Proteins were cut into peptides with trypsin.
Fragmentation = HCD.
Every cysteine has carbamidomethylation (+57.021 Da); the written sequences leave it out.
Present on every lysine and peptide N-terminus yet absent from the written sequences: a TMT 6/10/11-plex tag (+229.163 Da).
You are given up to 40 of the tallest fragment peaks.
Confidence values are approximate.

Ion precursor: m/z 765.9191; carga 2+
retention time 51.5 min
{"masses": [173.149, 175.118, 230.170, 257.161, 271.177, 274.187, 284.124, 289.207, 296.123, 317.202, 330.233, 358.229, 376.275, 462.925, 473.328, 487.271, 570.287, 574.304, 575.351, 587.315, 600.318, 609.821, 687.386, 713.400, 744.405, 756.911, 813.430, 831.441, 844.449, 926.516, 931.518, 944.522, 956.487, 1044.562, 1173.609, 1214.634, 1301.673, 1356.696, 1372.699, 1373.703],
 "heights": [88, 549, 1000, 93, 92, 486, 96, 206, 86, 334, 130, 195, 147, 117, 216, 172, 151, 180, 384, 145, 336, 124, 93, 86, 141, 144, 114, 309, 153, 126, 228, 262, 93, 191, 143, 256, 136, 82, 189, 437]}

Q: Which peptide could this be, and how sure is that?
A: QESLGSLPSEVR (confident)

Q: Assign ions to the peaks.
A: 175.118 (y1), 230.170 (whole tag), 257.161 (y2-NH3), 274.187 (y2), 330.233 (a1), 358.229 (b1), 487.271 (b2), 570.287 (y5-NH3), 574.304 (b3), 587.315 (y5), 687.386 (b4), 744.405 (b5), 756.911 (precursor-H2O^2), 813.430 (b6-H2O), 831.441 (b6), 844.449 (y8), 926.516 (b7-H2O), 944.522 (b7), 1044.562 (y10), 1173.609 (y11)